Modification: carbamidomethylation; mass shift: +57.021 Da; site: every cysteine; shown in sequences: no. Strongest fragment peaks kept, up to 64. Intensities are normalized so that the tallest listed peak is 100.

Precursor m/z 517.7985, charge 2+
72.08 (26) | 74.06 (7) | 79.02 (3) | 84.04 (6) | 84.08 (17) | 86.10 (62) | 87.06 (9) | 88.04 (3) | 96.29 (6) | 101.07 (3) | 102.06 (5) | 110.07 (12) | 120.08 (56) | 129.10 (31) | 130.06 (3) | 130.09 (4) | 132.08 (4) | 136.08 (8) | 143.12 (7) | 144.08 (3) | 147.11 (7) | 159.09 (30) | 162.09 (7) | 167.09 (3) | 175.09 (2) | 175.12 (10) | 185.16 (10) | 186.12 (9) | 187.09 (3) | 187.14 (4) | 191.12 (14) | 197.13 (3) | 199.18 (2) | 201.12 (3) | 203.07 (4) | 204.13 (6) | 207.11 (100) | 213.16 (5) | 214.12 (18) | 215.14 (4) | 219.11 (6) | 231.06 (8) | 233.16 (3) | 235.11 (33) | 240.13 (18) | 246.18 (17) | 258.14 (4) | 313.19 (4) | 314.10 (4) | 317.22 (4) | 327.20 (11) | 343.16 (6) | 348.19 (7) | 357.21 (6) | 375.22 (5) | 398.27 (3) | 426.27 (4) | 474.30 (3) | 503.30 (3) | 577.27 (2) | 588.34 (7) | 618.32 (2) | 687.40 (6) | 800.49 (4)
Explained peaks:
m/z 72.08: imm. V
m/z 84.04: imm. E-H2O
m/z 84.08: imm. K-NH3
m/z 86.10: imm. L/I
m/z 87.06: imm. N
m/z 102.06: imm. E
m/z 120.08: imm. F
m/z 185.16: int. LV-CO
m/z 186.12: int. VN-CO
m/z 207.11: a2
m/z 213.16: int. LV
m/z 214.12: int. VN
m/z 235.11: b2
m/z 240.13: int. EK-H2O
m/z 246.18: y2
m/z 258.14: int. EK
m/z 313.19: int. VNV
m/z 327.20: int. LVN
m/z 343.16: int. NVE
m/z 348.19: b3
m/z 357.21: y3-H2O
m/z 375.22: y3
m/z 426.27: int. LVNV
m/z 474.30: y4
m/z 588.34: y5
m/z 687.40: y6
m/z 800.49: y7
Candidates, best first:
  SFLVNVEKV	near certain
PTMs: none; Formula: C48H79N11O14; Share of listed intensity explained: 66%; From protein: Formate dehydrogenase-O major subunit (fdoG, P32176)

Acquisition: Sample source (organism): Escherichia coli. Cleavage enzyme: trypsin. The mass spectrometer used was Q Exactive, with HCD as the fragmentation method.